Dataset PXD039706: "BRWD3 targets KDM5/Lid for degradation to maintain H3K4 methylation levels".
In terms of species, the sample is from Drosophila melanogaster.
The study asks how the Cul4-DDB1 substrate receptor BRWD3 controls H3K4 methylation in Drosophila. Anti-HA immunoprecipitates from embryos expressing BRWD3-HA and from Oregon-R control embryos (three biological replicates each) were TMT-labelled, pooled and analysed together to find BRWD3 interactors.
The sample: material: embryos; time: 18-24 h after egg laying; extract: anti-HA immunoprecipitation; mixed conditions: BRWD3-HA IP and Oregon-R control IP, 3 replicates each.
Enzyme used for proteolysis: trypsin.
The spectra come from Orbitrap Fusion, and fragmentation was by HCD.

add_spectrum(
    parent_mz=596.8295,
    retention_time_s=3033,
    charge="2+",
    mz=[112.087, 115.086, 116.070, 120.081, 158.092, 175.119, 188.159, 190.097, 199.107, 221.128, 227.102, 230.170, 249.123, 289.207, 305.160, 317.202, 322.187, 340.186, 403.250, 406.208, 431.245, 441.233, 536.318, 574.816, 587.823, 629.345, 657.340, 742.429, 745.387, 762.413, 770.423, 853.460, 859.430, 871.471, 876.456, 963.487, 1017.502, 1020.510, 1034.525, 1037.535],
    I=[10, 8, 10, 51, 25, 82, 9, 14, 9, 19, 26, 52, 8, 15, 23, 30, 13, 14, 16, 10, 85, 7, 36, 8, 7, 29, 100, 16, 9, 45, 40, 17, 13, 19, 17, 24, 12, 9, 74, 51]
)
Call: (tmt)-SNPELTFR - 0.99
Modified residues: a TMT 6/10/11-plex tag on the N-terminus | Formula: C50[13C]4H86N13[15N]O16 | Intensity explained: 79% | Order not fixed by the main ion series: P3-E4
Fragment assignments:
112.087  imm R-17
120.081  imm F
158.092  y1-17
175.119  y1
199.107  int(PE-28)
221.128  int(TF-28)
227.102  int(PE)
230.170  cleaved tag
249.123  int(TF)
289.207  a1
305.160  y2-17
317.202  b1
322.187  y2
340.186  int(PEL)
403.250  a2
406.208  y3-17
431.245  b2
441.233  int(PELT)
536.318  y4
587.823  precursor-18^2
629.345  a4
657.340  b4
742.429  a5
745.387  y6-17
762.413  y6
770.423  b5
853.460  b6-18
859.430  y7-17
871.471  b6
876.456  y7